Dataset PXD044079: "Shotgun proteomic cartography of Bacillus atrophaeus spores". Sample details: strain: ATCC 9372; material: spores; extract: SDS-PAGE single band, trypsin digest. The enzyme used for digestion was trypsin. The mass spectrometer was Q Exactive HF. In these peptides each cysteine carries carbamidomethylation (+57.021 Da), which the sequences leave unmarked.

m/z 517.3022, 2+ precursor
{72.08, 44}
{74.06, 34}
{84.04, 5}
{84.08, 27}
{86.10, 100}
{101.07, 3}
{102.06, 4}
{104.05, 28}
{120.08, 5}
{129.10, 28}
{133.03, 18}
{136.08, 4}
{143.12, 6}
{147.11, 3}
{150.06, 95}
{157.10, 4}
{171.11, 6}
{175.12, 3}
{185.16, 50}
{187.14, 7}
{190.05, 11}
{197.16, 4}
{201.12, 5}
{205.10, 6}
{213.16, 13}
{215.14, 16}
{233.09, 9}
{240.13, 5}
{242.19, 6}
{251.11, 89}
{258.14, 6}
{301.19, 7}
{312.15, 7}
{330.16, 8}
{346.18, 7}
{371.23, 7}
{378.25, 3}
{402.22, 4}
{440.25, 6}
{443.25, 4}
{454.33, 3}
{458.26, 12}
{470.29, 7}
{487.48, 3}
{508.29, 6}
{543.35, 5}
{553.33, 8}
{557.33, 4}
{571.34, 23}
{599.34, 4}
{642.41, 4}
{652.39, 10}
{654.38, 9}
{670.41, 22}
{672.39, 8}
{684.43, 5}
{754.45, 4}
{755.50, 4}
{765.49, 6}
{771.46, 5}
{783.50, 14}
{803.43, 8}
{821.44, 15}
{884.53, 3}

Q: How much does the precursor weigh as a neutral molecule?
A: Neutral mass = 2 × (m/z − 1.00728) = 1032.590 Da.

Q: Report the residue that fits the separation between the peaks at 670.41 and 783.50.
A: That is a gap of 113.09, so it matches leucine or isoleucine (L/I) (residue mass 113.08).

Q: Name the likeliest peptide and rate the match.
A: VLKESILTM (confidence 99%)

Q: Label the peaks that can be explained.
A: imm. L/I = 86.10, y1 = 150.06, y2 = 251.11, a2 = 185.16, imm. V = 72.08, imm. T = 74.06, imm. M = 104.05, imm. K-NH3 = 84.08, b6 = 670.41, LT internal = 215.14, y7 = 821.44, b7 = 783.50, b2 = 213.16, LKES internal = 458.26, b6-H2O = 652.39, y2-H2O = 233.09, ESI internal = 330.16, y7-H2O = 803.43, y3-H2O = 346.18, ESI-H2O internal = 312.15, LT-CO internal = 187.14, LKE internal = 371.23, b4 = 470.29, prec-H2O 2+ = 508.29, LK internal = 242.19, KE internal = 258.14, b7-H2O = 765.49, imm. E-H2O = 84.04, KE-H2O internal = 240.13, SI internal = 201.12, a6 = 642.41, y7-H2O 2+ = 402.22, ESIL internal = 443.25, imm. E = 102.06, b5 = 557.33, a7 = 755.50, b8 = 884.53

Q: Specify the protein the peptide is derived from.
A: Aminotransferase (BATR1942_02230, A0ABM5LUG0), residues 435 to 443.

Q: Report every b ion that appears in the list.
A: b2, b4, b5, b6, b7 and b8.